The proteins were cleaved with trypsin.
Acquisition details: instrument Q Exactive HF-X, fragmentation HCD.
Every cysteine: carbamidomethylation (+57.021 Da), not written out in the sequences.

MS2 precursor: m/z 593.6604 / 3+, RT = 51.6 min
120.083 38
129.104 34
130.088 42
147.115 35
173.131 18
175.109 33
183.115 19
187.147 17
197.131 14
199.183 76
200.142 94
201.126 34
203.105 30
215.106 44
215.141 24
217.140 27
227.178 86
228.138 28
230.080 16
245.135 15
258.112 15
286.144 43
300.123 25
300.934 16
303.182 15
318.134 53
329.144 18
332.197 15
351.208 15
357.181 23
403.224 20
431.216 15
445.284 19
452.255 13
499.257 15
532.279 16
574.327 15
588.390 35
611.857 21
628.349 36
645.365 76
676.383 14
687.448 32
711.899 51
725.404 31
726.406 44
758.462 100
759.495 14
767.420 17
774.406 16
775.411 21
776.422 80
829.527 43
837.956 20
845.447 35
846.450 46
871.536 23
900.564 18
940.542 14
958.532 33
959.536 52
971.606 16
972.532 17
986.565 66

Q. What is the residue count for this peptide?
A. Residue count: 15.

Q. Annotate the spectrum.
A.
147.115	y(1) +K
351.208	y(3) +GF
452.255	y(4) +T
611.857	y(10)++
676.383	y(11)++ +E
711.899	y(12)++ +A
776.422	y(13)++ +E
228.138	b(2) +NL
357.181	b(3) +E
129.104	y(1)-H2O
130.088	y(1)-NH3
767.420	y(13)-H2O++
200.142	a(2)
120.083	immonium F

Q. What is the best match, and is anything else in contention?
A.
1. NLEAELRPYQITGFK, probability 0.99

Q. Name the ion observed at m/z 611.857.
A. m/z 611.857 is assigned as y(10)++, that is, the last 10 residues (LRPYQITGFK), charge 2+.